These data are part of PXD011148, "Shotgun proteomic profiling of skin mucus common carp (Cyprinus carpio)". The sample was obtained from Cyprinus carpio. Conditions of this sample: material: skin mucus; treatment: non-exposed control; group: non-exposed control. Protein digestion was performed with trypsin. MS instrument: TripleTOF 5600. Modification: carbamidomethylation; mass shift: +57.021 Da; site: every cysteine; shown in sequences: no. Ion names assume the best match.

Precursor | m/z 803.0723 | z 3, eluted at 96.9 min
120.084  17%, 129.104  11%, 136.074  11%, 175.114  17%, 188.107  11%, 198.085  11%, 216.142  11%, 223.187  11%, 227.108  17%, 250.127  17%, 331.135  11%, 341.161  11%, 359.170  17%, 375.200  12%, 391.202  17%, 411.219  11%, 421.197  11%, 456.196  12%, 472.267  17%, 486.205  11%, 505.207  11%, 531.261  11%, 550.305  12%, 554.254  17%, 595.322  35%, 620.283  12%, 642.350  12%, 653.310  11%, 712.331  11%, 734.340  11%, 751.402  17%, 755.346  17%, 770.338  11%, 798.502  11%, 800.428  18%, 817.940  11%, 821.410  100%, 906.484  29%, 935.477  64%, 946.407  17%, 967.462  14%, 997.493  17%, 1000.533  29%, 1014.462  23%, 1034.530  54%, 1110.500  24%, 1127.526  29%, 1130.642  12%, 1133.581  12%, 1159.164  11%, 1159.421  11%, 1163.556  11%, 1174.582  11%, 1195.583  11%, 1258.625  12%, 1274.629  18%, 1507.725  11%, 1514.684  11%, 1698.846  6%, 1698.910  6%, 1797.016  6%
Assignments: 821.410 is y7 | 935.477 is y8 | 1034.530 is y9 | 595.322 is y5 | 1127.526 is b11 | 1110.500 is b11-NH3 | 1014.462 is b10 | 1274.629 is b12 | 120.084 is imm. F | 359.170 is NPF internal | 997.493 is y17(2+) | 1133.581 is y10 | 136.074 is imm. Y | 411.219 is y7(2+)
Match: GIGADQNPFNLFVVNPETGYVR
Est. probability: 90%
Modifications: none
Formula: C109H163N29O33
Matched intensity: 41%
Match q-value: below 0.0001
Residues whose order the peaks leave open: G1-D5, Q6-N10, P16-E17, T18-R22